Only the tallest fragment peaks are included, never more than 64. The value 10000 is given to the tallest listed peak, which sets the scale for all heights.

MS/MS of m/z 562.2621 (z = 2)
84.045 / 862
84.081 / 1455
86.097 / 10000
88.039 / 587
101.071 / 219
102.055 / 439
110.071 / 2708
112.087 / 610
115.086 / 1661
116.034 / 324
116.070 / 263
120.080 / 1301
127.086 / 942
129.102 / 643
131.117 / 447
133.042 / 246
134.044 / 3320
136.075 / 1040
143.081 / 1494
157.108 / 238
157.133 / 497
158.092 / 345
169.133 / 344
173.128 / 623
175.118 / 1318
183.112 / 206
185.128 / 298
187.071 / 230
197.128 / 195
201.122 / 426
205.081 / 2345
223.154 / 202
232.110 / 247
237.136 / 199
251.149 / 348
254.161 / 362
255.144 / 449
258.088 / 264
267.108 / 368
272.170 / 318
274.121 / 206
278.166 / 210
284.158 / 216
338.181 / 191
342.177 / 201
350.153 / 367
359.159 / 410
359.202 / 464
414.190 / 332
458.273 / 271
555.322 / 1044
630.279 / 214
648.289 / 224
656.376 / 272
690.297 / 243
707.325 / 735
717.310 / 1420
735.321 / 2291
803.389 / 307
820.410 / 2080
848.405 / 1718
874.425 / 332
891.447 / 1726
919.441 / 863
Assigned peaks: 134.044 (y(1) +D), 205.081 (y(2) +A), 254.161 (b(2) +RP), 414.190 (b(3) +C[Carbamidomethyl]), 648.289 (b(5) +FS), 735.321 (b(6) +S), 848.405 (b(7) +L), 919.441 (b(8) +A), 116.034 (y(1)-18), 187.071 (y(2)-18), 237.136 (b(2)-17), 630.279 (b(5)-18), 717.310 (b(6)-18), 359.159 (b(6)-18^2+), 707.325 (a(6)), 820.410 (a(7)), 891.447 (a(8)), 115.086 (int AA-28), 143.081 (int AA), 157.133 (int LA-28), 173.128 (int SL-28), 183.112 (int SL-18), 185.128 (int LA), 201.122 (int SL), 258.088 (int PC[Carbamidomethyl]), 86.097 (L/I immonium), 88.039 (D immonium), 112.087 (R-17 immonium), 120.080 (F immonium), 133.042 (C(cam) immonium)
Proposed sequence: RPC[Carbamidomethyl]FSSLAAD
Match probability: 0.99
Alternative assignments: none
Modified residues: carbamidomethylation on C3; Formula: C47H74N14O16S; Monoisotopic mass: 1122.5128 Da; Precursor error: -2.8 ppm; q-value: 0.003; Protein: Albumin (ALB, A0A6I9IHM8); Residues: 508-517; Neutral mass: 1122.510 Da; Specificity: one end was not made by the enzyme

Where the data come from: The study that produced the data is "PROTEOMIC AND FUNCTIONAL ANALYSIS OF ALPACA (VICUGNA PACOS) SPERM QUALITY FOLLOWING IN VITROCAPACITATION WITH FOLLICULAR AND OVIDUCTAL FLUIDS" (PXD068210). This one is from Vicugna pacos. The sample: material: follicular fluid; time: preovulatory (7-9 mm follicles). The peptides result from digestion with trypsin. Fragmentation by HCD; spectra measured on Q Exactive.